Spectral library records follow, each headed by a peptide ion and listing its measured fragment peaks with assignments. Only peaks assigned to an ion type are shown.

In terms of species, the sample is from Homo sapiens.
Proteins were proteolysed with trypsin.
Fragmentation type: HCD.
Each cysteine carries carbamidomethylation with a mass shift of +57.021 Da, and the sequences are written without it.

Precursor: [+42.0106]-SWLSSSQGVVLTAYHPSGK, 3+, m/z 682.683
mz=101.072, i=4.0, id=immonium Q
mz=102.056, i=1.9, id=a1
mz=110.072, i=17.9, id=immonium H
mz=129.103, i=13.2, id=y1-H2O
mz=130.086, i=7.1, id=y1-NH3
mz=136.076, i=9.1, id=immonium Y
mz=147.113, i=8.2, id=y1
mz=159.092, i=100.0, id=immonium W
mz=173.129, i=7.0, id=LS-CO internal
mz=187.144, i=2.2, id=LT-CO internal
mz=201.123, i=3.5, id=LS internal
mz=215.139, i=3.5, id=LT internal
mz=216.098, i=3.8, id=SQ internal
mz=235.120, i=2.5, id=HP internal
mz=273.119, i=2.1, id=SQG internal
mz=291.168, i=3.2, id=y3
mz=298.118, i=34.6, id=b2-H2O
mz=316.130, i=7.7, id=b2
mz=370.208, i=2.1, id=y4-H2O
mz=388.219, i=29.0, id=y4
mz=429.214, i=2.2, id=b3
mz=473.213, i=2.0, id=TAYH internal
mz=507.265, i=3.8, id=y5-H2O
mz=525.275, i=3.6, id=y5
mz=688.328, i=2.2, id=y6
mz=759.379, i=7.8, id=y7
mz=860.433, i=12.4, id=y8
mz=973.504, i=11.0, id=y9
mz=1072.560, i=14.0, id=y10
mz=1228.676, i=3.9, id=y12
Match probability: 99%

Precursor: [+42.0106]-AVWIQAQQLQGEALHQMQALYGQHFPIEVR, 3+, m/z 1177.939
mz=159.091, i=100.0, id=immonium W
mz=175.117, i=6.8, id=y1
mz=213.124, i=8.5, id=b2
mz=274.184, i=8.1, id=y2
mz=286.154, i=5.6, id=VW internal
mz=371.208, i=14.4, id=a3
mz=399.201, i=92.5, id=b3
mz=403.237, i=4.9, id=y3
mz=428.229, i=7.9, id=WIQ internal
mz=512.283, i=37.0, id=b4
mz=613.362, i=25.2, id=y5
mz=640.342, i=6.3, id=b5
mz=711.383, i=13.3, id=b6
mz=760.435, i=12.3, id=y6
mz=897.498, i=7.7, id=y7
mz=977.477, i=7.4, id=y16 2+
mz=1080.571, i=4.8, id=b9
mz=1082.582, i=15.4, id=y9
mz=1107.229, i=6.9, id=y28 3+
mz=1107.556, i=19.2, id=y28 3+ isotope
mz=1162.579, i=20.4, id=y20 2+
mz=1218.079, i=10.4, id=y21-NH3 2+
mz=1226.595, i=16.7, id=y21 2+
mz=1227.104, i=32.3, id=y21 2+ isotope
mz=1245.622, i=10.2, id=y10
mz=1283.151, i=26.1, id=y22 2+
mz=1338.661, i=13.5, id=y23-NH3 2+
mz=1347.175, i=23.1, id=y23 2+
mz=1402.683, i=15.0, id=y24-NH3 2+
mz=1411.202, i=22.6, id=y24 2+
mz=1429.732, i=7.7, id=y12
mz=1438.209, i=9.4, id=y25-NH3 2+
mz=1446.722, i=42.9, id=y25 2+
mz=1502.244, i=16.4, id=y26-NH3 2+
mz=1510.751, i=49.5, id=y26 2+
mz=1557.806, i=9.8, id=y13
mz=1567.319, i=14.9, id=y27 2+
mz=1660.359, i=6.6, id=y28 2+
Match probability: 99%

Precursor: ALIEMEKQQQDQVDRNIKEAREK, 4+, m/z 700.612
mz=101.071, i=9.1, id=immonium Q
mz=129.101, i=42.8, id=y1-H2O
mz=157.133, i=100.0, id=a2
mz=185.127, i=69.0, id=b2
mz=215.138, i=16.9, id=IE-CO internal
mz=243.132, i=22.5, id=IE internal
mz=298.211, i=12.5, id=b3
mz=503.291, i=12.6, id=y4
mz=572.330, i=13.7, id=y9 2+
mz=632.330, i=16.8, id=y5
mz=654.582, i=31.5, id=y21 4+
mz=654.833, i=26.4, id=y21 4+ isotope
mz=662.342, i=7.1, id=y16 3+
mz=679.374, i=12.0, id=y11 2+
mz=682.847, i=8.3, id=y22 4+
mz=683.100, i=7.5, id=y22 4+ isotope
mz=683.351, i=9.4, id=y22 4+ 2nd isotope
mz=696.359, i=11.5, id=p-NH3 4+
mz=696.610, i=9.3, id=p-NH3 4+ isotope
mz=705.037, i=15.3, id=y17 3+
mz=743.406, i=24.1, id=y12 2+
mz=748.051, i=15.3, id=y18 3+
mz=791.732, i=51.8, id=y19 3+
mz=800.919, i=15.2, id=y13 2+
mz=834.745, i=79.9, id=y20 3+
mz=864.945, i=13.7, id=y14 2+
mz=872.439, i=69.5, id=y21 3+
mz=920.457, i=10.2, id=y15-NH3 2+
mz=928.972, i=19.9, id=y15 2+
mz=993.004, i=18.9, id=y16 2+
mz=1057.055, i=9.1, id=y17 2+
Match probability: 99%

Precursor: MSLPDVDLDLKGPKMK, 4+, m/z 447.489
mz=104.053, i=72.7, id=immonium M
mz=129.102, i=100.0, id=y1-H2O
mz=130.086, i=18.0, id=y1-NH3
mz=147.112, i=33.2, id=y1
mz=191.084, i=23.1, id=a2
mz=201.068, i=16.7, id=b2-H2O
mz=219.078, i=22.4, id=b2
mz=278.151, i=13.2, id=y2
mz=283.173, i=10.2, id=KGP internal
mz=312.154, i=14.0, id=PDV internal
mz=314.152, i=51.9, id=b3-H2O
mz=326.168, i=15.5, id=LPD internal
mz=332.162, i=16.4, id=b3
mz=401.255, i=22.5, id=y7 2+
mz=427.179, i=21.3, id=PDVD internal
mz=458.765, i=23.1, id=y8 2+
mz=503.296, i=9.1, id=y4
mz=506.305, i=10.2, id=y9-H2O 2+
mz=515.310, i=19.1, id=y9 2+
mz=544.238, i=21.2, id=b5
mz=560.320, i=43.7, id=y5
mz=572.818, i=28.4, id=y10 2+
mz=688.411, i=20.8, id=y6
mz=728.391, i=19.2, id=y13 2+
mz=916.517, i=12.0, id=y8
Match probability: 99%

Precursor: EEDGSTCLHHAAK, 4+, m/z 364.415
mz=102.056, i=35.1, id=a1
mz=110.072, i=70.4, id=immonium H
mz=129.103, i=100.0, id=y1-H2O
mz=130.087, i=51.4, id=y1-NH3
mz=133.044, i=25.9, id=immonium C(cam)
mz=147.113, i=70.5, id=y1
mz=213.627, i=29.1, id=y4 2+
mz=218.151, i=27.1, id=y2
mz=231.098, i=13.5, id=a2
mz=241.083, i=83.1, id=b2-H2O
mz=282.157, i=38.1, id=y5 2+
mz=289.188, i=28.5, id=y3
mz=338.699, i=42.9, id=y6 2+
mz=356.109, i=29.5, id=b3-H2O
mz=410.203, i=22.3, id=y7-NH3 2+
mz=418.715, i=77.4, id=y7 2+
mz=426.247, i=45.8, id=y4
mz=460.232, i=22.9, id=y8-H2O 2+
mz=469.239, i=64.2, id=y8 2+
mz=512.754, i=19.1, id=y9 2+
mz=563.309, i=36.5, id=y5
mz=676.391, i=21.9, id=y6
Match probability: 99%